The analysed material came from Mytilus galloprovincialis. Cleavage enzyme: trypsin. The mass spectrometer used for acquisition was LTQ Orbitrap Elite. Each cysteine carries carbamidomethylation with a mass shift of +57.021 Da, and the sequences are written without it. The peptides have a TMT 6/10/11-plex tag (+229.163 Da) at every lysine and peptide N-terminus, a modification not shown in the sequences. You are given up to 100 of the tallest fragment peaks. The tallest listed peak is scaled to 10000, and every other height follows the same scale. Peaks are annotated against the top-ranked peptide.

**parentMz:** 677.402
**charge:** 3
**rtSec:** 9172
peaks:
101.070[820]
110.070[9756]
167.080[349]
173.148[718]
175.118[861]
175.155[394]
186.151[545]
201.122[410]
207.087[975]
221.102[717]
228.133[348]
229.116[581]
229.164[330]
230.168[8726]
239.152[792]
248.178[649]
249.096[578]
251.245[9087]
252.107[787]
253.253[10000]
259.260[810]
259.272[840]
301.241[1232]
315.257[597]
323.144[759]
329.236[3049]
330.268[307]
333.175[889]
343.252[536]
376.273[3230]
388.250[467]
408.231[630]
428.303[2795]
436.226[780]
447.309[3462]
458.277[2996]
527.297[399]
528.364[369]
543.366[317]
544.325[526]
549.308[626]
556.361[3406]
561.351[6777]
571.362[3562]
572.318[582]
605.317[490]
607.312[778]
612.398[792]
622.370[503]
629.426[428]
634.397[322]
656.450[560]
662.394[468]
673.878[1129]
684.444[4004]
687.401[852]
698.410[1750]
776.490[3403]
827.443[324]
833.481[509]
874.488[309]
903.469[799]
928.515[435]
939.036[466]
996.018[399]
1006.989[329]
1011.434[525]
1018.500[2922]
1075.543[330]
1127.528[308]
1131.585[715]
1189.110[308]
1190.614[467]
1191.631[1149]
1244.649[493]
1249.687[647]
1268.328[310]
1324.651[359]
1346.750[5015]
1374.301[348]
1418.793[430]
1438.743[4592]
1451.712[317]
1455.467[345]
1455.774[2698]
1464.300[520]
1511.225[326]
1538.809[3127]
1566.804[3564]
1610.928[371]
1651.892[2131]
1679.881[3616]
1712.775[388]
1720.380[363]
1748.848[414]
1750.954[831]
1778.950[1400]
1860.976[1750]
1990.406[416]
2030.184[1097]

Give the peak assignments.
| m/z | ion |
|---|---|
| 175.12 | y1 |
| 629.43 | y3 |
| 776.49 | y4 |
| 1249.69 | y9 |
| 1346.75 | y10 |
| 673.88 | y10++ |
| 343.25 | b1 |
| 458.28 | b2 |
| 571.36 | b3 |
| 684.44 | b4 |
| 612.40 | y3-NH3 |
| 874.49 | y5-NH3 |
| 315.26 | a1 |
| 543.37 | a3 |
| 656.45 | a4 |
| 2030.18 | precursor |
| 230.17 | whole tag |

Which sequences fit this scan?
LDLIPSSALDFPKR
Reliability: 0.99

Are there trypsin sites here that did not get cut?
Yes, 1: after K13.

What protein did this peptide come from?
Methyltransferase type 11 domain-containing protein (MGAL_10B059621, A0A8B6DTX8), residues 66 to 79; number of other genes with the same peptide: 1.

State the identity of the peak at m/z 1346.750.
m/z 1346.750, ion y10, the last 10 residues (PSSALDFPKR), charge 1+.